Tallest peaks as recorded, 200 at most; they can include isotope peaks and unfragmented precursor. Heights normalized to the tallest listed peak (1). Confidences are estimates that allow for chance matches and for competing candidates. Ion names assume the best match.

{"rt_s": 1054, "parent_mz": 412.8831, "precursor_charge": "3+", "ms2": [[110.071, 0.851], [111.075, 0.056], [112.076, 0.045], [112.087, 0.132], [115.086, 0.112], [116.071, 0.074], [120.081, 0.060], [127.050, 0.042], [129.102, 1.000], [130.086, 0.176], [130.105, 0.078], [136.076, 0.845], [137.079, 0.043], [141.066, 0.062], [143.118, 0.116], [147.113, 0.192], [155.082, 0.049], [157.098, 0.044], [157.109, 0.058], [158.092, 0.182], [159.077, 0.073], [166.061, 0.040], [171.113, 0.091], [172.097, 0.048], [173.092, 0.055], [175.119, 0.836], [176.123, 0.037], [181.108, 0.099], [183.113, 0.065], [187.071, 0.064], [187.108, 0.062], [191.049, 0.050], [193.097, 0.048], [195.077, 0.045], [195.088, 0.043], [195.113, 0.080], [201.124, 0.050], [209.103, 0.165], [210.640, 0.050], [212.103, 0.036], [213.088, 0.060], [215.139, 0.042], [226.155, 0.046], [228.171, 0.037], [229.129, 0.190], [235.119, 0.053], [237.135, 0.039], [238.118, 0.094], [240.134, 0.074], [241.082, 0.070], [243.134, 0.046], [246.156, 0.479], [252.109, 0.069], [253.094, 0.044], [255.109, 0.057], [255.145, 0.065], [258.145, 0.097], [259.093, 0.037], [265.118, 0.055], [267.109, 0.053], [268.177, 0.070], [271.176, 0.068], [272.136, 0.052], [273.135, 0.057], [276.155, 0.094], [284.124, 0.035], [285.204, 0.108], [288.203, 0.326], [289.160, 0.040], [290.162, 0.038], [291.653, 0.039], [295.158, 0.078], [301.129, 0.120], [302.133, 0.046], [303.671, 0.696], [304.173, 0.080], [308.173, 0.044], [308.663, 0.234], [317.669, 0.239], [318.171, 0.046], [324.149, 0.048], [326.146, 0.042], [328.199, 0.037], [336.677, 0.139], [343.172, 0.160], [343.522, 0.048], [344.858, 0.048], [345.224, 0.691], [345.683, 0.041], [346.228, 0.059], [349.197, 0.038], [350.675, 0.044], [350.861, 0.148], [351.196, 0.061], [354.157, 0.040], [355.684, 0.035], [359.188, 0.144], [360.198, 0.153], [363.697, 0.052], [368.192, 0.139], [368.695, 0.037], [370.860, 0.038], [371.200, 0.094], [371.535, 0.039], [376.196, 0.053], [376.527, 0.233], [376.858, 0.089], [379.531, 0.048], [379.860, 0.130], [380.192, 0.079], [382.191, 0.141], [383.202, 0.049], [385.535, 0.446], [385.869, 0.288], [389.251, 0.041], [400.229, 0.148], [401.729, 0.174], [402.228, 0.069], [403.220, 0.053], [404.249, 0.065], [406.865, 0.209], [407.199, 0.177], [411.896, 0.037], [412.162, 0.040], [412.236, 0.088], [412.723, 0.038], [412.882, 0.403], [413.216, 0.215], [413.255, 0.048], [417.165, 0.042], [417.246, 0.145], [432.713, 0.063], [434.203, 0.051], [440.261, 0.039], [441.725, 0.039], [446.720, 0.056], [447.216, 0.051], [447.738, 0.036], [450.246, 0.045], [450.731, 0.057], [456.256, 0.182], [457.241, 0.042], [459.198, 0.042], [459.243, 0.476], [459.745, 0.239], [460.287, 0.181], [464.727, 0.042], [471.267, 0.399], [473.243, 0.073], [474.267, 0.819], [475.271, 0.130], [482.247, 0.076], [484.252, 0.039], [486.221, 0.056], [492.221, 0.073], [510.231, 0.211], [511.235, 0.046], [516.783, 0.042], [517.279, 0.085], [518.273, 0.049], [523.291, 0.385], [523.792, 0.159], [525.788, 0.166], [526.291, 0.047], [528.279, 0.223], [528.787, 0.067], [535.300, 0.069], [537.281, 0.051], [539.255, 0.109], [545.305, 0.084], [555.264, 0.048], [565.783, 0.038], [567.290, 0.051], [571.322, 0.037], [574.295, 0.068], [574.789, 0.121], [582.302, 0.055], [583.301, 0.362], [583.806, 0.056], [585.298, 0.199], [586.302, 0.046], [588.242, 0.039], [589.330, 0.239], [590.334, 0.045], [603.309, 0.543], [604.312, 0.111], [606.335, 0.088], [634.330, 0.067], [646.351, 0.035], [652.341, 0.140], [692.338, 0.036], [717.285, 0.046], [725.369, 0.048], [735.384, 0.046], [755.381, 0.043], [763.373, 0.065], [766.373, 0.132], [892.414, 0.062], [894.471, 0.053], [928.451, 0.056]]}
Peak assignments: 175.119 y1, 246.156 y2, 345.224 y3, 474.267 y4, 603.309 y5, 766.373 y6, 894.471 y7, 447.738 y7++, 525.788 y8++, 350.861 y8+++, 583.301 y9++, 187.071 b2, 343.172 b3, 471.267 b4, 634.330 b5, 317.669 b5++, 763.373 b6, 382.191 b6++, 892.414 b7, 157.109 y1-H2O, 158.092 y1-NH3, 229.129 y2-NH3, 328.199 y3-NH3, 456.256 y4-H2O, 457.241 y4-NH3, 585.298 y5-H2O, 516.783 y8-H2O++, 517.279 y8-NH3++, 574.295 y9-H2O++, 574.789 y9-NH3++, 326.146 b3-NH3, 308.663 b5-H2O++, 159.077 a2, 606.335 a5, 412.882 precursor+++, 143.118 int VA-CO, 171.113 int VA, 241.082 int EE-H2O, 259.093 int EE, 272.136 int DR, 285.204 int RK, 400.229 int DRK, 112.087 imm. R-NH3, 136.076 imm. Y, 137.079 imm. Y isotope, 176.123 y1 isotope, 318.171 b5++ isotope, 346.228 y3 isotope, 351.196 y8+++ isotope, 413.216 precursor+++ isotope, 475.271 y4 isotope, 526.291 y8++ isotope, 583.806 y9++ isotope, 586.302 y5-H2O isotope, 604.312 y5 isotope
Proposed peptide: ADRKYEEVAR
Posterior probability: 0.99
Could also be: none found
Modifications: none; Theoretical neutral mass: 1235.6258 Da; Matched intensity: 41%; Cleavages seen: 9 of 9; Observed mass: 1235.627 Da; Order not shown by the fragments: none

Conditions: Species: Homo sapiens. Sample conditions: clinical group: histologically normal; time: adult; material: frontal cortex; extract: basic reversed-phase peptide fractionation; method: basic reversed-phase fractionation, LTQ Orbitrap Elite; fraction: 06. How were the ions fragmented? By HCD.